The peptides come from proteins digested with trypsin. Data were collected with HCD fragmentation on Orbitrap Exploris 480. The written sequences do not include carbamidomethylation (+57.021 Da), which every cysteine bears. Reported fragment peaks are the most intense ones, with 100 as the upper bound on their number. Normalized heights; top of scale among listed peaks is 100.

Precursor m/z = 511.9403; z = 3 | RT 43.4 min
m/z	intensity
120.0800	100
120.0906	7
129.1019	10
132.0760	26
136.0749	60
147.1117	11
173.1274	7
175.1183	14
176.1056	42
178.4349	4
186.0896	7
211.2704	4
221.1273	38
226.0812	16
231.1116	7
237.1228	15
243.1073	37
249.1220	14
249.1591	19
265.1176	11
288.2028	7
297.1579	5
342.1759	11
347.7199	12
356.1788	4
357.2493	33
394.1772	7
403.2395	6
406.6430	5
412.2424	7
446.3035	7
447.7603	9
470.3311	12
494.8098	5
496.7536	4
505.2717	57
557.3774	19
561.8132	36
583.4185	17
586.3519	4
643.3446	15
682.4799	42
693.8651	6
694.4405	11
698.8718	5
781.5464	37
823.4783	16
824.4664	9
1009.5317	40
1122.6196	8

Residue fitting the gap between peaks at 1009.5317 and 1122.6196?
The gap amounts to 113.0879; the matching residue is leucine or isoleucine (L/I) at residue mass 113.0841.

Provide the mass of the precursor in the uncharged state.
(m/z − 1.00728) × 3 = 1532.799 Da.

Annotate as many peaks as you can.
- y1 +R, 175.1183
- y2 +I, 288.2028
- y5 +GLV, 557.3774
- y6 +H, 694.4405
- y6^2, 347.7199
- y7 +E, 823.4783
- y7^2, 412.2424
- y8^2 +A, 447.7603
- y9 +N(deam), 1009.5317
- y9^2, 505.2717
- y10 +L, 1122.6196
- y10^2, 561.8132
- y11^2 +Y, 643.3446
- y12^2 +T, 693.8651
- b2 +FT, 249.1220
- y7-H2O^2, 403.2395
- y9-NH3^2, 496.7536
- b2-H2O, 231.1116
- b3-H2O, 394.1772
- a2, 221.1273
- internal TY-CO, 237.1228
- internal TY, 265.1176
- Imm-F, 120.0800
- Imm-Y, 136.0749

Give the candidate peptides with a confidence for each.
FTYLN(deam)AEHGLVIR
ID confidence: almost certain, 99%

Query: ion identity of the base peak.
The m/z 120.0800 peak is Imm-F, meaning the immonium ion of phenylalanine.